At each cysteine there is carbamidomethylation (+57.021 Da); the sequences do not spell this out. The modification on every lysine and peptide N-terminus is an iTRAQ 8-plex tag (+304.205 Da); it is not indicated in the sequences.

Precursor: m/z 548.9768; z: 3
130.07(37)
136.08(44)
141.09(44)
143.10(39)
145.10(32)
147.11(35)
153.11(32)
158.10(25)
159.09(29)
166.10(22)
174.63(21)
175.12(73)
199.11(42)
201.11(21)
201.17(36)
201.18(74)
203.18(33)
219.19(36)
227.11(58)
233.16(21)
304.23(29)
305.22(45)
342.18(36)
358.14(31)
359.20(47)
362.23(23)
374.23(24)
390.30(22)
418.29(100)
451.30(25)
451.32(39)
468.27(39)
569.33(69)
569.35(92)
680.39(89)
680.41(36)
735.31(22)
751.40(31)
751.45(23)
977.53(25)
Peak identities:
y1 +R: 175.12
y3 +PS: 359.20
b1 +L: 418.29
b3 +FD: 680.39
b6 +APE: 977.53
a1: 390.30
Sequences that fit:
1. LFDAPEVPLPSR (confidence 0.99)
PTMs: only the fixed ones
Formula: C69[13C]7H121N18[15N]O21
Share of listed intensity explained: 22%
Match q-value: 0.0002
Protein's organism: Felis catus
Measured neutral mass: 1643.909 Da
Stretches of unproven order: F2-D3, A4-E6, V7-L9, P10-S11

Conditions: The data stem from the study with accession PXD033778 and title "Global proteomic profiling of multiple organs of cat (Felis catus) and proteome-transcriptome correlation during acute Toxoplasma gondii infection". Sample species: Felis catus. Sample details: time: 7 days post-infection. Digested with trypsin. Mass spectrometer: TripleTOF 5600.